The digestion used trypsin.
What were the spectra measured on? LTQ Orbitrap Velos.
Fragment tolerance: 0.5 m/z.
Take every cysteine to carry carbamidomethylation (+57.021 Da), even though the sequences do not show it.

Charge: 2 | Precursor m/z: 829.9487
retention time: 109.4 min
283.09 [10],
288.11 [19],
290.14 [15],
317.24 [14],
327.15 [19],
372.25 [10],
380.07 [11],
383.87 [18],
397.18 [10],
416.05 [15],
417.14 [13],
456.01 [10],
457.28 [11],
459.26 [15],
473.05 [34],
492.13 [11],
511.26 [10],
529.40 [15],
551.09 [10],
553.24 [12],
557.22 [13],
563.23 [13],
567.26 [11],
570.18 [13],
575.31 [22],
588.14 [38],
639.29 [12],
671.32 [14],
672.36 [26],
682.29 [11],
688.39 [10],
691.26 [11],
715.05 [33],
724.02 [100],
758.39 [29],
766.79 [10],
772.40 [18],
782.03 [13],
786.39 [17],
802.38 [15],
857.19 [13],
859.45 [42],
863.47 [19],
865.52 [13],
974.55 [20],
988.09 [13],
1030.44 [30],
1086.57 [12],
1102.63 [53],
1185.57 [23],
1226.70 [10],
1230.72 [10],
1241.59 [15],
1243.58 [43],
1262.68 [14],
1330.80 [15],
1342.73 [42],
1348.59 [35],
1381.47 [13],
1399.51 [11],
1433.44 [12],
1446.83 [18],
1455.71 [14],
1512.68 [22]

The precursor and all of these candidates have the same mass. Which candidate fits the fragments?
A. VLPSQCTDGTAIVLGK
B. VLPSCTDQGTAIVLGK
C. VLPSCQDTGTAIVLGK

C, which is VLPSCQDTGTAIVLGK. The b and y ions that match come to 15 for A, 15 for B and 17 for C.

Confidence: secure, 99%
Fragment ions: 317.24 [y3] | 416.05 [y4] | 529.40 [y5] | 758.39 [y8] | 859.45 [y9] | 974.55 [y10] | 1102.63 [y11] | 1262.68 [y12] | 1446.83 [y14] | 724.02 [y14++] | 397.18 [b4] | 557.22 [b5] | 1243.58 [b12] | 1342.73 [b13] | 1455.71 [b14] | 1512.68 [b15] | 511.26 [y5-H2O] | 715.05 [y14-H2O++] | 1226.70 [b12-NH3] | 772.40 [a7]